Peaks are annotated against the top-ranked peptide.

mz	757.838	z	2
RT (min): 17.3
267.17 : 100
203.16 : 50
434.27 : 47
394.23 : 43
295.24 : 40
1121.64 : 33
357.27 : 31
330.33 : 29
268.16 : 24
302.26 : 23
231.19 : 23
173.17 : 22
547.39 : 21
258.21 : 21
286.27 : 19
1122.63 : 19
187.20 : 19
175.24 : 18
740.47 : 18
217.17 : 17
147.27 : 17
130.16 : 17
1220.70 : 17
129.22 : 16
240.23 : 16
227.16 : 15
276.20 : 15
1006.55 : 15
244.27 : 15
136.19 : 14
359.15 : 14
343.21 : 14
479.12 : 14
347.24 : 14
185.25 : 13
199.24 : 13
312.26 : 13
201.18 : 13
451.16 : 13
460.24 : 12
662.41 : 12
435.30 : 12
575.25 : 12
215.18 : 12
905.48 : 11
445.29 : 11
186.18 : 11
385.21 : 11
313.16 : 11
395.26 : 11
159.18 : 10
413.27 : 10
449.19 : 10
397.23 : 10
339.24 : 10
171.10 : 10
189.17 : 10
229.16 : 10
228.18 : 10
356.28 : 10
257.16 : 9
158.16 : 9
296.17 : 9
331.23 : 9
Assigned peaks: a2 = 267.17, y4 = 434.27, b3 = 394.23, b2 = 295.24, y10 = 1121.64, y3-17 = 330.33, y5 = 547.39, y2-18 = 258.21, y10 13C = 1122.63, y1 = 147.27, y1-17 = 130.16, y11 = 1220.70, y1-18 = 129.22, y2 = 276.20, y9 = 1006.55, y3 = 347.24, y6 = 662.41, y4 13C = 435.30, y8 = 905.48, b3 13C = 395.26
Putative peptide: M[Oxidation]FVDTNEDISAEK, probability 99%
Mods: oxidation on M1 | Chemical formula: C63H99N15O26S | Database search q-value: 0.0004 | Protein: LDLR chaperone boca (LOC726872, A0A7M7MMB8) | Residues: 97-109 | Organism: Apis mellifera | Residues whose order the peaks leave open: M1-F2, N6-E7

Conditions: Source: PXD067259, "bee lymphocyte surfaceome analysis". The sample was taken from Apis mellifera. Digestion was done with trypsin. Measured on Orbitrap Exploris 240 (HCD). MS2 resolution: low (0.5 m/z tolerance).